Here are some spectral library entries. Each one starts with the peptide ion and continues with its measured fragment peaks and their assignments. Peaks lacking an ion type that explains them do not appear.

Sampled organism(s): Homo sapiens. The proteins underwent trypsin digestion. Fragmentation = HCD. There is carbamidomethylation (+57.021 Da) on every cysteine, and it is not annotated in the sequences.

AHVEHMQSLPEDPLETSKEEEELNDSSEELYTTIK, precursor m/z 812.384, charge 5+
* 340.186; 13 internal LPE
* 342.129; 71 internal PED
* 361.245; 25 y3
* 417.189; 17 b7++
* 451.701; 30 b8-H2O++
* 460.707; 44 b8++
* 462.292; 53 y4
* 491.226; 18 b13+++
* 508.243; 37 b9-H2O++
* 517.247; 31 b9++
* 625.357; 79 y5
* 630.297; 13 b11++
* 681.310; 26 internal PEDPLE
* 687.807; 69 b12++
* 705.311; 15 b6
* 736.337; 19 b13++
* 736.836; 19 b13++ isotope
* 738.440; 69 y6
* 782.364; 14 y20+++
* 806.378; 14 b21+++
* 857.401; 19 b15++
* 867.483; 86 y7
* 920.404; 19 b8
* 996.526; 68 y8
* 1015.479; 69 b18++
* 1033.490; 100 b9
* 1083.558; 89 y9
* 1170.586; 45 y10
* 1273.575; 25 b22++
* 1285.619; 47 y11
* 1374.610; 52 b12
* 1399.653; 26 y12
Conf.: almost certain, 99%